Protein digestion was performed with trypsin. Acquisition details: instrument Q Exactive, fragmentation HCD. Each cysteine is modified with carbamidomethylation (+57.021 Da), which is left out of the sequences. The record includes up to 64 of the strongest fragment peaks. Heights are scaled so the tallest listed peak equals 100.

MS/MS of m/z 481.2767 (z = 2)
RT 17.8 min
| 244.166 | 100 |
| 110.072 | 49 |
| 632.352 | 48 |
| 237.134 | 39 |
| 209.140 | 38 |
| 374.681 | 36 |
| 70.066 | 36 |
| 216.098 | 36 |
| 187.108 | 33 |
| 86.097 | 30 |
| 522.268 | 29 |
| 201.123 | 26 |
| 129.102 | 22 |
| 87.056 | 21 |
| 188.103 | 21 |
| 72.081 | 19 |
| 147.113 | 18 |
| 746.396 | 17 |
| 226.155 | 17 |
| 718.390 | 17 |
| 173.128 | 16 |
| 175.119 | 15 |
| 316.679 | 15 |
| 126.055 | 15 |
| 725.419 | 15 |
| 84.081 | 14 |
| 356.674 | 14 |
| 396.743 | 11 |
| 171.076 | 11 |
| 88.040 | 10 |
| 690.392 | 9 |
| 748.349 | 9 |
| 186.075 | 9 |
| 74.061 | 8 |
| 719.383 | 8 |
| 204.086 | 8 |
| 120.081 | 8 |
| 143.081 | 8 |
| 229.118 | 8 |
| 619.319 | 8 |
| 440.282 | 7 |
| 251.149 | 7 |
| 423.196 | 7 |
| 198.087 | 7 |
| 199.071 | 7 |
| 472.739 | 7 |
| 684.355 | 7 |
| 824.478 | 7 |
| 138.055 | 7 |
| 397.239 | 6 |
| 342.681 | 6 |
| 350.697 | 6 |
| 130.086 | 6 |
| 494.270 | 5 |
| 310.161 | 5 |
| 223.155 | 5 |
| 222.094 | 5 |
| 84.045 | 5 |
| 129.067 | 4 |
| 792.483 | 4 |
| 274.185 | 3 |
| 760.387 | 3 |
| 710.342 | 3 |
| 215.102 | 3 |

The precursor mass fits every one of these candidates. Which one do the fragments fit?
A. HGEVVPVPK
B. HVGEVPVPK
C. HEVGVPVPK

(B)

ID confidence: confident
Annotation:
- 70.066: P immonium
- 72.081: V immonium
- 84.045: E-H2O immonium
- 84.081: K-NH3 immonium
- 110.072: H immonium
- 129.102: y1-H2O
- 130.086: y1-NH3
- 147.113: y1
- 201.123: int. EV-CO
- 209.140: a2
- 226.155: y2-H2O
- 229.118: int. EV
- 237.134: b2
- 244.166: y2
- 310.161: b6^2+
- 350.697: b7-H2O^2+
- 423.196: b4
- 440.282: y4
- 494.270: a5
- 522.268: b5
- 619.319: b6
- 690.392: a7
- 718.390: b7
- 725.419: y7
- 824.478: y8